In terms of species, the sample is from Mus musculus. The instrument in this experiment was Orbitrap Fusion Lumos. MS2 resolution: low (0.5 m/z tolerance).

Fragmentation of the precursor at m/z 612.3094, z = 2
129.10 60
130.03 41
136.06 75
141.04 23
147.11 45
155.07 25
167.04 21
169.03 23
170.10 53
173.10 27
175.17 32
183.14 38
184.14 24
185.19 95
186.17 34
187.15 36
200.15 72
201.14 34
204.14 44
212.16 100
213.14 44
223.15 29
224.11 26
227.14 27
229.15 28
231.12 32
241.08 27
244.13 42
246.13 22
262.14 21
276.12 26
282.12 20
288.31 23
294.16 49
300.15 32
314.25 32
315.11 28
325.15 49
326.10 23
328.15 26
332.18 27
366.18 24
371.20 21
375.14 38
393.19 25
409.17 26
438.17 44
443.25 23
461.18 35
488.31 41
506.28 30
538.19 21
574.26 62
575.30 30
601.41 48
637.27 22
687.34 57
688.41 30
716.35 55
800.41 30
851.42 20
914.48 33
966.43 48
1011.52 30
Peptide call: VIPQVT[Phospho]VEMK 90%
Mods: phosphorylation on T6 | Chemical formula: C51H91N12O18PS | Monoisotopic mass: 1222.6033 Da | Mass error: +0.8 ppm | Intensity explained: 18% | Source protein: DNA topoisomerase 2-alpha (Top2a, Q01320) | Position in protein: 1217-1226
Peaks accounted for:
129.10 60 y1-H2O
130.03 41 unknown
136.06 75 unknown
141.04 23 unknown
147.11 45 y1
155.07 25 unknown
167.04 21 unknown
169.03 23 unknown
170.10 53 unknown
173.10 27 unknown
175.17 32 unknown
183.14 38 unknown
184.14 24 unknown
185.19 95 a2
186.17 34 unknown
187.15 36 unknown
200.15 72 unknown
201.14 34 unknown
204.14 44 unknown
212.16 100 unknown
213.14 44 unknown
223.15 29 unknown
224.11 26 unknown
227.14 27 unknown
229.15 28 unknown
231.12 32 unknown
241.08 27 unknown
244.13 42 unknown
246.13 22 unknown
262.14 21 unknown
276.12 26 unknown
282.12 20 a3
288.31 23 unknown
294.16 49 unknown
300.15 32 unknown
314.25 32 unknown
315.11 28 unknown
325.15 49 unknown
326.10 23 unknown
328.15 26 unknown
332.18 27 unknown
366.18 24 unknown
371.20 21 unknown
375.14 38 unknown
393.19 25 unknown
409.17 26 unknown
438.17 44 b4
443.25 23 unknown
461.18 35 unknown
488.31 41 unknown
506.28 30 y4
538.19 21 unknown
574.26 62 unknown
575.30 30 unknown
601.41 48 unknown
637.27 22 unknown
687.34 57 y5
688.41 30 unknown
716.35 55 unknown
800.41 30 unknown
851.42 20 unknown
914.48 33 y7
966.43 48 unknown
1011.52 30 y8